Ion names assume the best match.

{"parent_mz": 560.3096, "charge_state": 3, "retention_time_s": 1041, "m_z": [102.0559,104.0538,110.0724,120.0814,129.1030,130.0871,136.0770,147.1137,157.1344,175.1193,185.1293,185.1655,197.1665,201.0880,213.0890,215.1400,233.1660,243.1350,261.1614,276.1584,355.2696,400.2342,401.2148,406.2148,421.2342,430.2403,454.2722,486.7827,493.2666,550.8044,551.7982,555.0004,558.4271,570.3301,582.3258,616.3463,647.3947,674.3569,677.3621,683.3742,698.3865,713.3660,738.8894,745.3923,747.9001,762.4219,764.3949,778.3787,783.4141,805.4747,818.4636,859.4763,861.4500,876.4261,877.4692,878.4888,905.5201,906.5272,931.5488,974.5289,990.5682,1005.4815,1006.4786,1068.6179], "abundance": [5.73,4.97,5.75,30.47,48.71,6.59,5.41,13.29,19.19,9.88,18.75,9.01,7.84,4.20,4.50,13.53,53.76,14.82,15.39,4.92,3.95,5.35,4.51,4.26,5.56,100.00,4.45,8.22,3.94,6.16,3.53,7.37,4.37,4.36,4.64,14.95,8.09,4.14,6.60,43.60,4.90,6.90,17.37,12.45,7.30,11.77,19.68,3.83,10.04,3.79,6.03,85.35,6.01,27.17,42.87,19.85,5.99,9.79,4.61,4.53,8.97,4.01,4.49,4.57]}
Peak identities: 147.11: y(1)+ | 276.16: y(2)+ | 818.46: y(7)+ | 931.55: y(8)+ | 1068.62: y(9)+ | 570.33: y(10)++ | 683.37: y(12)++ | 747.90: y(13)++ | 783.41: y(14)++ | 185.13: b(2)+ | 861.45: b(8)+ | 129.10: y(1)-H2O+ | 130.09: y(1)-NH3+ | 738.89: y(13)-H2O++ | 157.13: a(2)+ | 102.06: immonium E | 110.07: immonium H
Possible sequences:
#1 LAEPEAHLTEALKEK | very strong
Formula: C74H123N19O25 | Calculated mass: 1677.8938 Da | Intensity explained: 26% | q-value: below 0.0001 | Taxon: Acididesulfobacillus acetoxydans | Residues whose order the peaks leave open: P4-E5, T9-K13

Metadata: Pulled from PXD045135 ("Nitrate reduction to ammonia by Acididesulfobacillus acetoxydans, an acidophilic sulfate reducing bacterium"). Taxon: Acididesulfobacillus acetoxydans. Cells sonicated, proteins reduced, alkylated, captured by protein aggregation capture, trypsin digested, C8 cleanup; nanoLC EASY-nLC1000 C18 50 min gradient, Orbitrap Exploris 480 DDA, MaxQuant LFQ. The sample: strain: DSM 29876; material: cells; medium: anoxic basal medium with glycerol and yeast extract; time: mid-exponential phase; treatment: nitrate as electron acceptor (20 mM nitrate). Enzymatic digestion was performed using trypsin. MS instrument: Orbitrap Exploris 480 | fragmentation: HCD.